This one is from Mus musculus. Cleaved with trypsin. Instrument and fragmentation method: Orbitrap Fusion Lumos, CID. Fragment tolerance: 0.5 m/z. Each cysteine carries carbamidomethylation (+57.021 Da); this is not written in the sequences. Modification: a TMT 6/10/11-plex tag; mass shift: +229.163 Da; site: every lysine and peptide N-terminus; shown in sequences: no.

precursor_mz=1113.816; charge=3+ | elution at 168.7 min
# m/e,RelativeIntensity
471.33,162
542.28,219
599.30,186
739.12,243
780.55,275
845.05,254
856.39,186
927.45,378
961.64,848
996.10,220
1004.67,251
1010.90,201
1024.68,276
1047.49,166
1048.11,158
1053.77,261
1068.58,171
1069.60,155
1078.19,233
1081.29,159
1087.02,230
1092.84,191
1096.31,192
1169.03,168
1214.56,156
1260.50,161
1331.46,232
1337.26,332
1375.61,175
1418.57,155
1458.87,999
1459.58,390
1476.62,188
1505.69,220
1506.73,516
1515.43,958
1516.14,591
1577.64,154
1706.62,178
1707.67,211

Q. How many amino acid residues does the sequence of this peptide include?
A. 28 residues.

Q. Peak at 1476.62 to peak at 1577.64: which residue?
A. The gap comes to 101.02. The residue that fits is threonine (T), residue mass 101.05.

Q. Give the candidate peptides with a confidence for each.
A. LQAGPCAGM[Oxidation]EDTTEQSSGYSEDLNEIEY
Posterior probability: 99%

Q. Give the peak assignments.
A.
- 1331.46: y11
- 1418.57: y12
- 1505.69: y13
- 471.33: b2
- 542.28: b3
- 599.30: b4
- 856.39: b6
- 927.45: b7
- 1260.50: b10
- 1375.61: b11
- 1476.62: b12
- 1577.64: b13
- 1706.62: b14
- 961.64: b16++
- 1337.26: b23++
- 1458.87: b25++
- 1515.43: b26++
- 1459.58: b12-NH3
- 845.05: b14-H2O++
- 996.10: b17-H2O++
- 1024.68: b18-H2O++ or y8
- 1707.67: b14 isotope